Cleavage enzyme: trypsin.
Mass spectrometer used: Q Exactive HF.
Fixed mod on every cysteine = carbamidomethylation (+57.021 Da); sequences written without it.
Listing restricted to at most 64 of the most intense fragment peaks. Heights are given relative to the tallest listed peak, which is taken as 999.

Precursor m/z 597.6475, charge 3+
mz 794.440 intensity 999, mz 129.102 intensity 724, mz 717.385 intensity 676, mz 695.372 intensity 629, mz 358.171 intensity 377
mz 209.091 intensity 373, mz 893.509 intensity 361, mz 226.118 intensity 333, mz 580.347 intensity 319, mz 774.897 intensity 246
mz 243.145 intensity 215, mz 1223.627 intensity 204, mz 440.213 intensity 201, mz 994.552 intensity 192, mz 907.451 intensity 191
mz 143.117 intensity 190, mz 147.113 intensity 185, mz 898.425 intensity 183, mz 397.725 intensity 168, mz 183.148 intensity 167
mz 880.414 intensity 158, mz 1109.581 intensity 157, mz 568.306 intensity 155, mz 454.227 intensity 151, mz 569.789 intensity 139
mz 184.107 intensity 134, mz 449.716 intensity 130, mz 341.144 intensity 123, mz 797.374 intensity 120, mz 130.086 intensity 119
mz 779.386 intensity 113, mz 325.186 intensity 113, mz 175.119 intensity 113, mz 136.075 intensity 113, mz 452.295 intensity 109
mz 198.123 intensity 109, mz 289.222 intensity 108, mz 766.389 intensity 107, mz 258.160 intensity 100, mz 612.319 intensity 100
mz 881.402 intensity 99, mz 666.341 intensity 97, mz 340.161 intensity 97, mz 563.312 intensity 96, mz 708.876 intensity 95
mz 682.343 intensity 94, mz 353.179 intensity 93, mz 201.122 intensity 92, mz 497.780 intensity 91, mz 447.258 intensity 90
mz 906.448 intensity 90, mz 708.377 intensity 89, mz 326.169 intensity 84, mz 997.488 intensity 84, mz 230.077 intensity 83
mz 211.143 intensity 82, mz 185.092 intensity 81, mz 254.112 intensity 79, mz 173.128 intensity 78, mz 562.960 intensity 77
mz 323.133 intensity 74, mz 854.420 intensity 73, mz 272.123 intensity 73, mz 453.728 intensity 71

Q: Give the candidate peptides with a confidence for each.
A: NKDPLNDTVVDQYK[+14.0157]K
Confidence in the match: fairly confident, 90%

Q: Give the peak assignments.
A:
ion	m/z
y(1)-H2O	129.102
y(1)-NH3	130.086
imm. Y	136.075
y(1)	147.113
internal TV-CO	173.128
internal PL-CO	183.148
internal TV	201.122
internal PL	211.143
b(2)-NH3	226.118
internal ND	230.077
b(2)	243.145
y(2)	289.222
internal PLN	325.186
internal DPL	326.169
b(3)-H2O	340.161
b(3)-NH3	341.144
b(3)	358.171
y(6)²⁺	397.725
internal DPLN	440.213
y(7)²⁺	447.258
b(8)²⁺	449.716
y(8)²⁺	497.780
y(4)-NH3	563.312
b(5)	568.306
y(4)	580.347
y(10)²⁺	612.319
b(6)	682.343
y(5)	695.372
y(12)-H2O²⁺	708.377
y(12)-NH3²⁺	708.876
y(12)²⁺	717.385
y(13)-NH3²⁺	766.389
y(13)²⁺	774.897
y(6)	794.440
b(7)	797.374
b(8)-H2O	880.414
b(8)-NH3	881.402
y(7)	893.509
b(8)	898.425
y(8)	994.552
b(9)	997.488
y(9)	1109.581
y(10)	1223.627